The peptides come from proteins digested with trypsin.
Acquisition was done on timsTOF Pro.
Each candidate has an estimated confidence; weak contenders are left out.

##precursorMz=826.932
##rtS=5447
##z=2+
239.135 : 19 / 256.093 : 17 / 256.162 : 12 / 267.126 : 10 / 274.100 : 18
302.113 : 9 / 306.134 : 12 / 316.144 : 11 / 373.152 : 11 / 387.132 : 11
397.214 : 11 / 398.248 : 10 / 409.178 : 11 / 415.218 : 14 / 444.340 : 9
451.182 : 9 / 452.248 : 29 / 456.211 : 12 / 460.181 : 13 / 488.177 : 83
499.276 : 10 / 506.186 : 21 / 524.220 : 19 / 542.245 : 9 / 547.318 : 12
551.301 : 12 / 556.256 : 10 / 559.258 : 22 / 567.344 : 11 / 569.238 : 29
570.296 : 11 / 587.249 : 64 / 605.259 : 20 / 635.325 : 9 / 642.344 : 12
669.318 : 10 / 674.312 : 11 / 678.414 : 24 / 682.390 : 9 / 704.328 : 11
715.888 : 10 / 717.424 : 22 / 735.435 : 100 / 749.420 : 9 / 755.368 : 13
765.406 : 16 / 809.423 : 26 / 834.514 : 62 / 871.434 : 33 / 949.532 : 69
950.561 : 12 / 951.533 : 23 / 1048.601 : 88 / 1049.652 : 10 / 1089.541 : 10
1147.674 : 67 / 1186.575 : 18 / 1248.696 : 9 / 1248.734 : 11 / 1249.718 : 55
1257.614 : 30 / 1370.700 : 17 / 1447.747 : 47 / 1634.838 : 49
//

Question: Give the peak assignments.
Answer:
ion	m/z
y4	452.248
y6	678.414
y7	735.435
y8	834.514
y9	949.532
y10	1048.601
y11	1147.674
y12	1248.734
b3	274.100
b5	506.186
b6	605.259
b7	704.328
y5-H2O	547.318
y7-H2O	717.424
b3-H2O	256.093
b4-H2O	387.132
b5-H2O	488.177
b6-H2O	587.249
int(TVVD)	415.218

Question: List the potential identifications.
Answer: {"DASMTVVDVGLLTGFK": "confident"}

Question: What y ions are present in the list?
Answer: y4, y6, y7, y8, y9, y10, y11 and y12.